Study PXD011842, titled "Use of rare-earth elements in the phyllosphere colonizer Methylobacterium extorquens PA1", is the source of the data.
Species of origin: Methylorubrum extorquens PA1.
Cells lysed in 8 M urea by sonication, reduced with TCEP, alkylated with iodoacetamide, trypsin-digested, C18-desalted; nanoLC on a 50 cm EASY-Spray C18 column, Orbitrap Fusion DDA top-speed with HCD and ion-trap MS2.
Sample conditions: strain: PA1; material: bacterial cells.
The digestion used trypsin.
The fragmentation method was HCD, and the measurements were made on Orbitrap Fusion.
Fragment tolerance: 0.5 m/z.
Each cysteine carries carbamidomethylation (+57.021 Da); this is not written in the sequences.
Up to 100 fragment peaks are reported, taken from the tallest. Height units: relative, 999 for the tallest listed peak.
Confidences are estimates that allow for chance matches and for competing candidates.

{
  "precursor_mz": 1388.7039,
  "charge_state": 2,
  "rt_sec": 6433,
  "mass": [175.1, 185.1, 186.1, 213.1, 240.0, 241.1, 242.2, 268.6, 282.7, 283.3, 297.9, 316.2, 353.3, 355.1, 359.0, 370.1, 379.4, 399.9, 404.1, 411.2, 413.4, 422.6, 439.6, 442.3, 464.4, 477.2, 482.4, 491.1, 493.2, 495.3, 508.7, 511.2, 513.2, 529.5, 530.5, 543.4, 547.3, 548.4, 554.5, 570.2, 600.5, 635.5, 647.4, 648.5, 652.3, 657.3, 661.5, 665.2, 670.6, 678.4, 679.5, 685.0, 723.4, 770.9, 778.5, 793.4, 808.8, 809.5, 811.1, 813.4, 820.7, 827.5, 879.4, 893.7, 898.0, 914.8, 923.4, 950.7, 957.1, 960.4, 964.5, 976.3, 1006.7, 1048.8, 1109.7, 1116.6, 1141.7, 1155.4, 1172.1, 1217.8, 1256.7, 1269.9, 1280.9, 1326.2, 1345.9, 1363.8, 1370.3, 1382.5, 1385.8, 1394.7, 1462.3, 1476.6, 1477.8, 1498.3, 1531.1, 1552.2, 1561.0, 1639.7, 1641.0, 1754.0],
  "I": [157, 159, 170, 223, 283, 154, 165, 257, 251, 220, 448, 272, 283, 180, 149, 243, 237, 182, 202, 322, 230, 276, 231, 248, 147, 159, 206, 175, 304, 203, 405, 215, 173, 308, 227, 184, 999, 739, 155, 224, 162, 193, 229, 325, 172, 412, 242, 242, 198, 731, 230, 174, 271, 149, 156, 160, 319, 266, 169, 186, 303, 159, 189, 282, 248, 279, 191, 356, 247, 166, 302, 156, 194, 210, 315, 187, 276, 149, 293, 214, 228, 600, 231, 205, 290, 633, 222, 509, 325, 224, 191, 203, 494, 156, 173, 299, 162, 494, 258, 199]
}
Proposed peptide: GLSLDGSAPLLLYGYGSYGTLMPAGFR (prob. 0.90)
Chemical formula: C128H194N30O37S; From protein: Peptidase S9, prolyl oligopeptidase (TK0001_6017, A0A2N9AZ34); Organism: Methylorubrum extorquens; Measured neutral mass: 2775.393 Da; Stretches of unproven order: G1-G6, S7-L12, G14-Y15, G16-L21, P23-A24, G25-F26
Marked peaks:
y1 175.1
y3 379.4
y5 547.3
y6 678.4
y12 1256.7
y14 1476.6
y15 1639.7
y15^2 820.7
b6 543.4
b3-H2O 240.0
b4-H2O 353.3
b11-H2O 1006.7
a12 1109.7
y6 iso1 679.5